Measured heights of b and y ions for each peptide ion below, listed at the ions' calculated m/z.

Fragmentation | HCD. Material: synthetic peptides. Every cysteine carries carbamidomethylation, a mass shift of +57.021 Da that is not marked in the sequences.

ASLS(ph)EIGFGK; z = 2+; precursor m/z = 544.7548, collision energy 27
[147.113, 26] y1;[159.076, 33] b2;[204.134, 52] y2
[261.158, 6] y5++;[272.160, 7] b3;[351.203, 28] y3
[408.224, 95] y4;[465.720, 61] y8++;[509.236, 47] y9++
[521.308, 45] y5;[650.351, 26] y6;[817.349, 100] y7
[930.433, 23] y8;[1017.465, 10] y9

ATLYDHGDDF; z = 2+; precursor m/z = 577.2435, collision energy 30
[166.086, 71] y1;[173.092, 51] b2;[281.113, 12] y2
[491.201, 9] y8++;[590.221, 25] y5;[705.247, 36] y6
[868.311, 100] y7;[873.374, 7] b8;[981.395, 85] y8
[1082.443, 11] y9

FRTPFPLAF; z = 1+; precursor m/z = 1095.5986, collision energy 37
[166.086, 7] y1;[237.123, 15] y2;[304.177, 58] b2
[350.207, 4] y3;[405.224, 26] b3;[447.260, 70] y4
[594.329, 10] y5;[649.346, 17] b5;[691.381, 10] y6
[746.398, 5] b6;[859.482, 10] b7;[930.520, 16] b8
[948.530, 100] y8

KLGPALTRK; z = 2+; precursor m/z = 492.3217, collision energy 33
[147.113, 5] y1;[242.186, 9] b2;[299.208, 4] b3
[343.221, 7] y6++;[371.732, 15] y7++;[404.262, 4] y3
[419.269, 3] b8++;[428.274, 29] y8++;[517.346, 5] y4
[588.383, 5] y5;[685.436, 20] y6;[742.457, 100] y7
[837.531, 2] b8;[855.541, 47] y8

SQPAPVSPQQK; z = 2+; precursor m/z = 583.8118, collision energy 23
[216.098, 36] b2;[313.151, 1] b3;[384.188, 9] b4
[392.222, 12] y7++;[476.267, 100] y9++;[500.283, 2] y4
[587.315, 2] y5;[783.436, 26] y7;[854.473, 2] y8
[951.526, 49] y9

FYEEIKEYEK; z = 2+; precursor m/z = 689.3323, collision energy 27
[147.113, 26] y1;[276.155, 8] y2;[311.139, 56] b2
[439.219, 19] y3;[440.182, 20] b3;[469.745, 3] y7++
[534.266, 43] y8++;[568.261, 21] y4;[569.224, 24] b4
[615.798, 66] y9++;[682.308, 10] b5;[696.356, 40] y5
[809.440, 32] y6;[938.483, 42] y7;[1067.526, 100] y8
[1102.509, 6] b8;[1230.589, 13] y9;[1231.552, 21] b9

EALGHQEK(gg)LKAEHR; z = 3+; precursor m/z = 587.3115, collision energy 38
[175.119, 67] y1;[201.087, 48] b2;[312.178, 85] y2
[320.680, 9] y5++;[441.220, 24] y3;[498.291, 8] y7++
[512.258, 100] y4;[562.812, 14] y8++;[626.841, 26] y9++
[640.353, 76] y5;[695.371, 50] y10++;[723.882, 76] y11++
[753.437, 35] y6;[780.424, 33] y12++;[995.574, 16] y7
[1124.617, 26] y8;[1252.676, 32] y9

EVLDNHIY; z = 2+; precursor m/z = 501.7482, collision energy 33
[182.081, 52] y1;[229.118, 49] b2;[295.165, 10] y2
[387.693, 19] y6++;[432.224, 31] y3;[546.267, 42] y4
[661.294, 100] y5;[708.331, 8] b6;[774.378, 76] y6
[873.446, 5] y7

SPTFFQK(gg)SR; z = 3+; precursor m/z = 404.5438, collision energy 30
[175.119, 44] y1;[185.092, 40] b2;[262.151, 100] y2
[286.140, 18] b3;[316.677, 4] y4++;[390.212, 9] y5++
[433.208, 18] b4;[463.746, 5] y6++;[504.289, 95] y3
[580.277, 10] b5;[632.347, 55] y4;[779.416, 54] y5
[926.484, 13] y6;[1027.532, 8] y7

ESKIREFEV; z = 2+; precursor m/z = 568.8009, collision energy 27
[118.086, 22] y1;[217.082, 7] b2;[247.129, 11] y2
[394.197, 4] y3;[445.740, 19] b7++;[458.261, 7] b4
[460.764, 41] y7++;[504.280, 74] y8++;[510.261, 100] b8++
[614.362, 7] b5;[679.341, 44] y5;[743.405, 7] b6
[792.425, 56] y6;[890.473, 37] b7;[920.520, 22] y7
[1007.552, 4] y8;[1019.516, 26] b8

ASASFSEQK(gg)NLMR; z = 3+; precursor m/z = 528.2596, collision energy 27
[159.076, 51] b2;[175.119, 19] y1;[230.114, 5] b3
[306.159, 15] y2;[317.146, 4] b4;[419.243, 12] y3
[452.245, 7] y6++;[516.766, 5] y7++;[533.286, 35] y4
[560.282, 45] y8++;[633.817, 58] y9++;[639.310, 4] b11++
[677.333, 88] y10++;[712.851, 100] y11++;[756.367, 44] y12++
[775.424, 24] y5;[903.483, 20] y6;[1032.526, 11] y7
[1119.557, 22] y8

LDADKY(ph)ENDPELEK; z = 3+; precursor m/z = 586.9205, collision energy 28
[147.113, 21] y1;[229.118, 30] b2;[276.155, 16] y2
[300.155, 3] b3;[308.171, 12] y5++;[389.239, 11] y3
[572.713, 5] b9++;[615.335, 93] y5;[672.790, 14] y10++
[730.303, 30] y11++;[765.822, 75] y12++;[823.335, 100] y13++
[844.405, 5] y7;[915.350, 4] b7;[1144.419, 5] b9
[1216.477, 5] y9

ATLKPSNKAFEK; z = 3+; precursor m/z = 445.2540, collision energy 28
[147.113, 22] y1;[173.092, 30] b2;[247.634, 1] y4++
[276.155, 9] y2;[311.682, 4] y5++;[412.219, 2] y7++
[414.271, 1] b4;[423.224, 21] y3;[456.269, 4] b9++
[460.745, 67] y8++;[494.261, 42] y4;[524.793, 55] y9++
[581.335, 43] y10++;[594.325, 4] b11++;[598.356, 2] b6
[622.356, 7] y5;[631.859, 40] y11++;[712.399, 5] b7
[736.399, 4] y6;[823.431, 8] y7;[920.484, 100] y8
[1048.579, 3] y9

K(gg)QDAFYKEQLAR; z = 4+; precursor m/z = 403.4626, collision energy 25
[175.119, 10] y1;[186.106, 3] b2++;[243.619, 9] b3++
[246.156, 13] y2;[303.171, 3] y7+++;[352.194, 8] y8+++
[359.240, 9] y3;[371.204, 11] b2;[372.722, 34] y6++
[454.253, 93] y7++;[486.231, 32] b3;[487.299, 14] y4
[527.788, 100] y8++;[557.268, 15] b4;[563.306, 35] y9++
[616.341, 55] y5;[620.820, 55] y10++;[704.336, 2] b5
[744.436, 29] y6;[907.500, 13] y7;[1054.568, 1] y8